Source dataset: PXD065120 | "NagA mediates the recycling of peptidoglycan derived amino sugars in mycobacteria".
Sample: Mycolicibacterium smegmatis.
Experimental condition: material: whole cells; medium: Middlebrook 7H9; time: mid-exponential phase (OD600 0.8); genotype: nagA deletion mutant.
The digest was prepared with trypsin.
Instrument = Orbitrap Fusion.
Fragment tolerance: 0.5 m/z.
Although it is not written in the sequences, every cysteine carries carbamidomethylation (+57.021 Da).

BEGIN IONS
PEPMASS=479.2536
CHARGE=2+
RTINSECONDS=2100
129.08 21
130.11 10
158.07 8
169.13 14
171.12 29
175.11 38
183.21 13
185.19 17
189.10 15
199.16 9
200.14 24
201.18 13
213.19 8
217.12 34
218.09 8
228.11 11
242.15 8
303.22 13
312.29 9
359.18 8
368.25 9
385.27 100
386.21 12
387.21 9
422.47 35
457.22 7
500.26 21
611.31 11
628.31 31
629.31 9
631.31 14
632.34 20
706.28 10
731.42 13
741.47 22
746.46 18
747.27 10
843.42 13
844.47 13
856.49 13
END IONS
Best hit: TDLQDPIR
Chance of being right: 99%
PTMs: none | Elemental formula: C40H68N12O15 | Matched intensity: 47% | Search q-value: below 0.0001 | Protein match: Putative thiosulfate sulfurtransferase (MSMEG_5789, A0R4C9) | Residues: 49-56 | Measured neutral mass: 956.493 Da
Interpreted peaks: y1-17 at 158.07 | y1 at 175.11 | a2 at 189.10 | b2-18 at 199.16 | b2 at 217.12 | y3-17 at 368.25 | y3 at 385.27 | y3 iso1 at 386.21 | y4 at 500.26 | y5-17 at 611.31 | y5 at 628.31 | y5 iso1 at 629.31 | y6 at 741.47 | y7 at 856.49